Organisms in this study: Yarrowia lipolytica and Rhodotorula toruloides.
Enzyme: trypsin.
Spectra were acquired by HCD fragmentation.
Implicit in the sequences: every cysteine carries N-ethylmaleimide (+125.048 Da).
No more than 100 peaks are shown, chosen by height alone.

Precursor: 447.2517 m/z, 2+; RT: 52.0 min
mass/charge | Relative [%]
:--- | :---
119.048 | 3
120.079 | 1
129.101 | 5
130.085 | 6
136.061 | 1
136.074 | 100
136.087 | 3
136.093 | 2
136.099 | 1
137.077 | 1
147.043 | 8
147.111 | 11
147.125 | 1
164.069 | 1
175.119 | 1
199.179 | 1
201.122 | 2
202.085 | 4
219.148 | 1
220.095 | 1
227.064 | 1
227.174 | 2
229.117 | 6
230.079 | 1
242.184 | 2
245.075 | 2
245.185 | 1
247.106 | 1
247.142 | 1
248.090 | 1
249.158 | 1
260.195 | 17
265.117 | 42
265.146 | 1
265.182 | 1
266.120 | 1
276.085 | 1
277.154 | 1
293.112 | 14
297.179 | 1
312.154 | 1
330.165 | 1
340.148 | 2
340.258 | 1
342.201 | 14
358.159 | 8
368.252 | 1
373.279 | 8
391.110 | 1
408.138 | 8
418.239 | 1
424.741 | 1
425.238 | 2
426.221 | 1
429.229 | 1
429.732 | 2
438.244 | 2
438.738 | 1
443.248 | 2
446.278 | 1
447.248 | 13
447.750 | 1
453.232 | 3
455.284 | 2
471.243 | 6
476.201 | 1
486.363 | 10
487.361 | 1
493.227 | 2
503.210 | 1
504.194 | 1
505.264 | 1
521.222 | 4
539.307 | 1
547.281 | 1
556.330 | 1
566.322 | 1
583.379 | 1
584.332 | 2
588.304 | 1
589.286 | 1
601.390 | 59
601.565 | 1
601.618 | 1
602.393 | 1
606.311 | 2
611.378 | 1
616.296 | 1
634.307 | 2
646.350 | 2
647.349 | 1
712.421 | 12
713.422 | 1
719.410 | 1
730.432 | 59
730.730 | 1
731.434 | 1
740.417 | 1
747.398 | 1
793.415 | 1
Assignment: YEDLLLK
Confidence: secure, 99%
Not ruled out: n/a
Modifications: none
Chemical formula: C42H68N8O13
Theoretical neutral mass: 892.4906 Da
Intensity explained: 88%
Species: Rhodotorula toruloides
Residues whose order the peaks leave open: none
Peak assignments: y1-H2O = 129.101; y1-NH3 = 130.085; imm(Y) = 136.074; y1 = 147.111; int(LL-CO) = 199.179; int(DL-CO) = 201.122; int(ED-H2O) = 227.064; int(LL) = 227.174; int(DL) = 229.117; y2-H2O = 242.184; int(ED) = 245.075; y2 = 260.195; a2 = 265.117; a2 M+1 = 266.120; b2 = 293.112; int(EDL-H2O) = 340.148; int(LLL) = 340.258; int(DLL) = 342.201; int(EDL) = 358.159; y3 = 373.279; b3 = 408.138; precursor-H2O^2 = 438.244; precursor-NH3^2 = 438.738; precursor^2 = 447.248; precursor^2 M+1 = 447.750; int(DLLL) = 455.284; int(EDLL) = 471.243; y4 = 486.363; a4 = 493.227; b4-H2O = 503.210; b4 = 521.222; y5-H2O = 583.379; y5 = 601.390; y5 M+1 = 602.393; a5 = 606.311; b5-H2O = 616.296; b5 = 634.307; y6-H2O = 712.421; y6-H2O M+1 = 713.422; y6 = 730.432; y6 M+1 = 731.434